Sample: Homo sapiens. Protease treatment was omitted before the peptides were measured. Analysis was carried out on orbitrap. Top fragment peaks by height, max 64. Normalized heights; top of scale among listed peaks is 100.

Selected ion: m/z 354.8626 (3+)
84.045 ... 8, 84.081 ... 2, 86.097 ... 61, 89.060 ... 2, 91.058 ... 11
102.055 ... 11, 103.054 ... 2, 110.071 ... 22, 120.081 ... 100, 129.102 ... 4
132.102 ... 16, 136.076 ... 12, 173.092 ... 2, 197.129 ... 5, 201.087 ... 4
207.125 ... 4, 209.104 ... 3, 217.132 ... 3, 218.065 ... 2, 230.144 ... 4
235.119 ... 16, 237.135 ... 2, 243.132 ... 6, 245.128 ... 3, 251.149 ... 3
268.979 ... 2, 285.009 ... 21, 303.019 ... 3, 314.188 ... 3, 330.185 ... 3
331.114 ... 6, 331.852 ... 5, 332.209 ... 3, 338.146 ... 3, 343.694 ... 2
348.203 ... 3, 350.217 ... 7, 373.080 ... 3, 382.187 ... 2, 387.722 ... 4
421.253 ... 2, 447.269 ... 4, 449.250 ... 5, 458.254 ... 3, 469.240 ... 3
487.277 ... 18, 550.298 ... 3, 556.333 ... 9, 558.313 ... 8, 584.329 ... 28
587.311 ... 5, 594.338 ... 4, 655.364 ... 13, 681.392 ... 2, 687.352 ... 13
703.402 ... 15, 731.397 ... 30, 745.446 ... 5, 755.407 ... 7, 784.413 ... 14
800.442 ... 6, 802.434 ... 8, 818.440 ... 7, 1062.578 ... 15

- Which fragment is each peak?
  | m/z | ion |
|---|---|
| 84.045 | immonium E-H2O |
| 86.097 | immonium L/I |
| 102.055 | immonium E |
| 110.071 | immonium H |
| 120.081 | immonium F |
| 132.102 | y1+ |
| 173.092 | int. AE-CO |
| 201.087 | int. AE |
| 207.125 | int. PH-CO |
| 209.104 | int. HA |
| 217.132 | a2+ |
| 235.119 | int. PH |
| 237.135 | int. VH |
| 243.132 | y2-H2O+ |
| 245.128 | b2+ |
| 251.149 | int. HL |
| 338.146 | int. HAE |
| 348.203 | int. PHL |
| 350.217 | int. HLV |
| 382.187 | b3+ |
| 421.253 | int. LVHA |
| 447.269 | int. PHLV |
| 449.250 | y8-H2O++ |
| 458.254 | y8++ |
| 469.240 | y4+ |
| 487.277 | int. HLVH |
| 550.298 | y5-H2O+ |
| 584.329 | int. PHLVH |
| 594.338 | b5+ |
| 655.364 | int. PHLVHA |
| 681.392 | y6+ |
| 703.402 | a6+ |
| 731.397 | b6+ |
| 800.442 | y7-H2O+ |
| 802.434 | b7+ |
| 1062.578 | prec+ |

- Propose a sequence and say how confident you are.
  1. FPHLVHAEL (0.99)

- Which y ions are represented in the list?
  y1, y4, y6 and y8.

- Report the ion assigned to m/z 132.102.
  m/z 132.102 is identified as y1+, representing the last residue (L), charge 1+.

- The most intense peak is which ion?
  For m/z 120.081, the assignment is immonium F: the immonium ion of phenylalanine.